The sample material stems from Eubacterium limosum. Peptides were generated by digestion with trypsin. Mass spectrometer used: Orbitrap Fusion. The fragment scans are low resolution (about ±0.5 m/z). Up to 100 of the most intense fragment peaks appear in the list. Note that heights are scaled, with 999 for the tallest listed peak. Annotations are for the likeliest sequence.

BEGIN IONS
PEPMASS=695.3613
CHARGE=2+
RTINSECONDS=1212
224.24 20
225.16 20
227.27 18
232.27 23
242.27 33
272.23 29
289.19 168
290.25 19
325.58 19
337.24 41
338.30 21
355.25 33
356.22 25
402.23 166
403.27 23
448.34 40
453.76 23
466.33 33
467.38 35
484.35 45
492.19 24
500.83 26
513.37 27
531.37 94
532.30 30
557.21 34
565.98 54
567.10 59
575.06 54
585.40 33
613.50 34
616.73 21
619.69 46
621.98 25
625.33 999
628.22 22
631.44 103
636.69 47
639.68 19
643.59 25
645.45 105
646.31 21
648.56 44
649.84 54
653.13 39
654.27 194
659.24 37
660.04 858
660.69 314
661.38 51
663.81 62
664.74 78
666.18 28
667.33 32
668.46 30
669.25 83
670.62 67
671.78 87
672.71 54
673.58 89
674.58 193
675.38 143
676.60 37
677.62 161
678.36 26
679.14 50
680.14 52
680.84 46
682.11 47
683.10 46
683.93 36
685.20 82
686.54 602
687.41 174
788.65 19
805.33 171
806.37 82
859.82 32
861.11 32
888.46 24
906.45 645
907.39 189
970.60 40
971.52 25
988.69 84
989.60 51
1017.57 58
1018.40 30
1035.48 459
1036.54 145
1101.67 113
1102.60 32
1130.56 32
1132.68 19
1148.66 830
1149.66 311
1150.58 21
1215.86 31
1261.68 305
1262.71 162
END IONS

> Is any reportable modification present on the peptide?
Yes. What should be reported: carbamidomethylation on C6.

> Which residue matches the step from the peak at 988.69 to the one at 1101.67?
Difference 112.98, in line with leucine or isoleucine (L/I) (residue mass 113.08).

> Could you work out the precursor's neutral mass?
1388.708 Da, found by subtracting 1.00728 from the m/z and multiplying the difference by 2.

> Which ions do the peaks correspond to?
232.27	y(2)
289.19	y(3)
402.23	y(4)
531.37	y(5)
645.45	y(6)
805.33	y(7)
906.45	y(8)
1035.48	y(9)
1148.66	y(10)
1261.68	y(11)
631.44	y(11)²⁺
242.27	b(2)
355.25	b(3)
484.35	b(4)
585.40	b(5)
988.69	b(8)
1101.67	b(9)
272.23	y(3)-NH3
513.37	y(5)-H2O
888.46	y(8)-H2O
1017.57	y(9)-H2O
224.24	b(2)-H2O
225.16	b(2)-NH3
337.24	b(3)-H2O
466.33	b(4)-H2O
467.38	b(4)-NH3
970.60	b(8)-H2O
686.54	prec-H2O²⁺
532.30	y(5) iso1
646.31	y(6) iso1
806.37	y(7) iso1
907.39	y(8) iso1
989.60	b(8) iso1
1036.54	y(9) iso1
1102.60	b(9) iso1
1149.66	y(10) iso1
1262.71	y(11) iso1

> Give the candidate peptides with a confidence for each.
KILETC[+57.0215]NEIGGR
Probability correct: 99%

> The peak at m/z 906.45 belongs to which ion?
m/z 906.45 is labelled y(8), which refers to the last 8 residues (TCNEIGGR), charge 1+.

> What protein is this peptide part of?
Argininosuccinate synthase (argG, A0A1H0N1J3), residues 241 to 252.